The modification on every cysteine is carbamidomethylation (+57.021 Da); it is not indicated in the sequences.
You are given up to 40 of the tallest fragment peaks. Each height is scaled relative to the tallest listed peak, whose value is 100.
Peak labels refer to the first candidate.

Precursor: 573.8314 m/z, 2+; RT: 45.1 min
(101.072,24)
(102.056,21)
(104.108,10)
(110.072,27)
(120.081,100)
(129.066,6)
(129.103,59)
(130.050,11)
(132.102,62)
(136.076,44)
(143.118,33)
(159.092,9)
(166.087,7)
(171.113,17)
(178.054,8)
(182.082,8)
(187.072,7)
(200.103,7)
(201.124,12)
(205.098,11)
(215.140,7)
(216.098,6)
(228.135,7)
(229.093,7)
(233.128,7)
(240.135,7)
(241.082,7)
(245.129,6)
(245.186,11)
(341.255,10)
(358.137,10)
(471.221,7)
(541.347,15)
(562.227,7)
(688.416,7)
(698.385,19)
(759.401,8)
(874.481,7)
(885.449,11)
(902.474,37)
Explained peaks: 132.102 y1 +L | 245.186 y2 +I | 341.255 b3 +KVI | 698.385 b6 +NNE | 902.474 b8 +FG | 885.449 b8-NH3 | 874.481 a8 | 358.137 internal NNE | 471.221 internal INNE | 102.056 imm. E | 120.081 imm. F
Top hit: KVINNEFGIL (90%)
Precursor mass error: +3.3 ppm
Explained intensity: 43%
Bond coverage: 4 of 9

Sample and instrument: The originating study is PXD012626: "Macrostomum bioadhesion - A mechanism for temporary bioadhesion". The sample originates from Macrostomum lignano. Sample conditions: strain: DV1; material: tail tissue; extract: deglycosylated. The digesting enzyme was Lys-N. Acquisition: HCD on Q Exactive.